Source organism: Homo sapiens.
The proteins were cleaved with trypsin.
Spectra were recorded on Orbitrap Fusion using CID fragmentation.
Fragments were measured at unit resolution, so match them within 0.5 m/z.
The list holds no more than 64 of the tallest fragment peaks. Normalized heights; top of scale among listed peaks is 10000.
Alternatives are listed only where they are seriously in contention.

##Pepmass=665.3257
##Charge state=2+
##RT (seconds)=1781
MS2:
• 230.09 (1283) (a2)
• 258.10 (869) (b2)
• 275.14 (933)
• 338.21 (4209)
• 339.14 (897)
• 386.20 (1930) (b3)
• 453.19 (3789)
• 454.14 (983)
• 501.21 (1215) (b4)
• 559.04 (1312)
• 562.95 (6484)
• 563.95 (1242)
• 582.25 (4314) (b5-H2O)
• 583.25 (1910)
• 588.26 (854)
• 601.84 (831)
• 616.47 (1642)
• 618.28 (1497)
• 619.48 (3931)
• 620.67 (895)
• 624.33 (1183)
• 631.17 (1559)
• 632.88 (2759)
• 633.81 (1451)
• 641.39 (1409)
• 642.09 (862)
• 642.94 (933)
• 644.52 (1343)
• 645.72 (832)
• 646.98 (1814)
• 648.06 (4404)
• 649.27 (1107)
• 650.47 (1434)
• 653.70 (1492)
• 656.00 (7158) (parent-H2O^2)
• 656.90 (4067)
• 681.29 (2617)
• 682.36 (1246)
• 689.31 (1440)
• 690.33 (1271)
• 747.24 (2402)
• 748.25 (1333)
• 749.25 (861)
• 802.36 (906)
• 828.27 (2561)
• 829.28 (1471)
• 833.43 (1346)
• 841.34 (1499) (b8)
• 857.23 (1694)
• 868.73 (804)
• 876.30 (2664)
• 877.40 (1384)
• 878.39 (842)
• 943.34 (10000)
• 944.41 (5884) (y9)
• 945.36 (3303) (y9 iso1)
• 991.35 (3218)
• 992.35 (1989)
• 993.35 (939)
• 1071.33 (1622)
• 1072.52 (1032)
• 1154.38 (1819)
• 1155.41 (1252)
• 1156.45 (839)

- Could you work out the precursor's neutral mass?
  Mass (neutral) 1328.637 Da, computed as (m/z − 1.00728) × 2.

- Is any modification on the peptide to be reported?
  No, none to report.

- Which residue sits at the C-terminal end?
  Residue: arginine (R).

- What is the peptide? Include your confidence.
  1. EQQDVGSPDKAR (confidence 0.95)

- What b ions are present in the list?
  b2, b3, b4 and b8.